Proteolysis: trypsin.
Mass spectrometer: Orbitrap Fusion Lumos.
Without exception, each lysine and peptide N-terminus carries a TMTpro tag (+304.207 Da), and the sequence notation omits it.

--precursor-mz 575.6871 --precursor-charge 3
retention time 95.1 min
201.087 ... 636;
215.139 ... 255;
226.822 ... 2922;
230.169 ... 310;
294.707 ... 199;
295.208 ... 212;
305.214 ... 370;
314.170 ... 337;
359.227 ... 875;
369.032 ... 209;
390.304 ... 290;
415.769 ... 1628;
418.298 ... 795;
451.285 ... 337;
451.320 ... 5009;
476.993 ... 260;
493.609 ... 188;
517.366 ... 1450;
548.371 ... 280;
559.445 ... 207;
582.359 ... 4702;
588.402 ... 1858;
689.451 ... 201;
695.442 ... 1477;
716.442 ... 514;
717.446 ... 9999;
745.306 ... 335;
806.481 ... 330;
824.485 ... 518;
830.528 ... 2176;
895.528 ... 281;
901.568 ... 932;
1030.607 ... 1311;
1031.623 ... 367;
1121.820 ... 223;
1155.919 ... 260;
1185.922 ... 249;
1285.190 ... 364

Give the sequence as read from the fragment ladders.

Precursor at m/z 575.6871 and 3+, hence neutral mass 1724.039 Da.

y ladder as read from the C-terminus, with water plus a proton (19.018) as the base:
y1 451.320: +432.302 = K(+304.21)
y2 582.359: +131.039 = M
y3 695.442: +113.083 = L/I
y4 824.485: +129.043 = E
y5 895.528: +71.043 = A
From the last y ion to the intact peptide (MH+): 829.52 = a gap (residues unknown)

b series | from N-terminus | start H+ (1.007):
b1 418.298: +417.291 = L/I with the terminal +304.21
b2 517.366: +99.068 = V
b3 588.402: +71.036 = A
b4 717.446: +129.044 = E
b5 830.528: +113.082 = L/I
b6 901.568: +71.040 = A
b7 1030.607: +129.039 = E
Last b ion to whole peptide (MH+, less water): 676.43 = a gap (residues unknown)

IVAELAELMK matches; calculated mass 1724.040 Da. The mass differences alone cannot distinguish L from I.

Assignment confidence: 0.99
Interpreted peaks: internal-AE at 201.087, cleaved tag at 305.214, internal-AEL at 314.170, a1 at 390.304, b1 at 418.298, y1 at 451.320, b2 at 517.366, y2 at 582.359, b3 at 588.402, a4 at 689.451, y3 at 695.442, b4 at 717.446, y4-H2O at 806.481, y4 at 824.485, b5 at 830.528, y5 at 895.528, b6 at 901.568, b7 at 1030.607